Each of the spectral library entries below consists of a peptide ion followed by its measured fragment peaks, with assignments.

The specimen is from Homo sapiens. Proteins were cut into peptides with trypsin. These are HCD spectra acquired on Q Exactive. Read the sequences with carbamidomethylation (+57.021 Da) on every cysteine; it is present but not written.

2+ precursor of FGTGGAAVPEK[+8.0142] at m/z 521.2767
101.071 110
102.055 142 Imm-E
110.071 294
113.071 78
120.081 999 Imm-F
129.066 45
129.102 262
130.086 72
131.081 28
133.061 94
136.075 76
137.103 121
137.116 629 y1-18
141.066 74
143.118 417
147.113 70
155.082 27
155.127 245 y1
159.076 112
167.055 105
167.080 26
168.055 26
169.096 23
169.133 36
171.112 22
175.119 42
177.102 117 a2
183.113 34
183.149 41
185.092 38
185.127 79
185.164 29
186.086 37 internal-GGA
187.107 26
197.128 96
198.087 31 internal-GTG-18
199.108 116
201.123 97
205.096 160 b2
211.144 33
212.103 23
215.138 124
216.097 33 internal-GTG
227.067 29
227.101 175
231.095 26
234.145 28
238.163 26
240.095 30
243.133 34
244.091 149
245.114 28
247.164 37
248.148 79
256.174 40
257.124 81 internal-GGAA
258.145 26
260.138 28
266.158 100 y2-18
270.108 40
272.170 106
284.170 74 y2
299.061 213
300.060 229
301.058 116
306.146 32 b3
311.170 25
315.129 31
328.196 33
340.158 33
342.094 31
345.979 31
356.193 31
359.118 27
363.211 37 y3-18
381.221 833 y3
387.193 24
397.181 82
418.994 110
436.734 37
438.737 162 y10-18^2
439.233 41 y10-17^2
455.270 42
473.217 27 b6-18
480.291 85 y4
496.254 28
501.254 29
544.248 69 b7-18
551.325 88 y5
558.776 26
617.300 28
620.315 30
628.321 33
629.320 35
643.306 26
679.378 44 y7
685.356 94
691.360 28
736.401 116 y8
ID confidence: 99%